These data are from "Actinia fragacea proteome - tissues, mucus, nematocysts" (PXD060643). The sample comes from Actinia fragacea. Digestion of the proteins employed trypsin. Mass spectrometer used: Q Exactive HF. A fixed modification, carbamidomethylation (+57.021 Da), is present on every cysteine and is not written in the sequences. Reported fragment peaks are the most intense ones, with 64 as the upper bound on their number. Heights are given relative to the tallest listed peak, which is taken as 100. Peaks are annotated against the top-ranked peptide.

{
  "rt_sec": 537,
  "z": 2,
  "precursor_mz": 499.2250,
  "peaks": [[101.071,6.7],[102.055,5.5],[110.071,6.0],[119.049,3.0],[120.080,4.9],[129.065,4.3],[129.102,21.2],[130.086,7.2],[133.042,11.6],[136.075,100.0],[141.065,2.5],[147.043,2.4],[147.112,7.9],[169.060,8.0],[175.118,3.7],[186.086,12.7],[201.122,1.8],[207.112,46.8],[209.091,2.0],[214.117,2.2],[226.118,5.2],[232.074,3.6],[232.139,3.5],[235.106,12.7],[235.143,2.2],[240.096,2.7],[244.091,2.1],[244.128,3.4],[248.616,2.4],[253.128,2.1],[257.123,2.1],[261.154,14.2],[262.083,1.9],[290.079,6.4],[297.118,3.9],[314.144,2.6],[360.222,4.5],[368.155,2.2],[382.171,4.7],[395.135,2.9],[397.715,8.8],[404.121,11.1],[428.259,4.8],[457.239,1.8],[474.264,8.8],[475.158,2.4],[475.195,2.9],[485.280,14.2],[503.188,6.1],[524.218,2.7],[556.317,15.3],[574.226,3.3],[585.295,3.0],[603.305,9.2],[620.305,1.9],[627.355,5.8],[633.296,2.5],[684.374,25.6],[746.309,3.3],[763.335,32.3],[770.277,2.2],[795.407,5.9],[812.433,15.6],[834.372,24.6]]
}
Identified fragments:
147.11,y1
261.15,y2
360.22,y3
474.26,y4
603.31,y5
763.34,y6
382.17,y6++
834.37,y7
235.11,b2
395.14,b3
129.10,y1-H2O
130.09,y1-NH3
244.13,y2-NH3
457.24,y4-NH3
585.30,y5-H2O
746.31,y6-NH3
207.11,a2
214.12,internal NV
232.07,internal AC
244.09,internal EN
262.08,internal CE-CO
290.08,internal CE
404.12,internal CEN
475.16,internal ACEN
503.19,internal CENV
102.06,immonium E
133.04,immonium C(cam)
136.08,immonium Y
Hits:
1. YACENVNK	secure
Error: +2.0 ppm
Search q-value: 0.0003
From protein: Ras-related protein Rab-1A (LOC116302738, A0A6P8ILU8)
Location: 112-119
Order taken from the database: none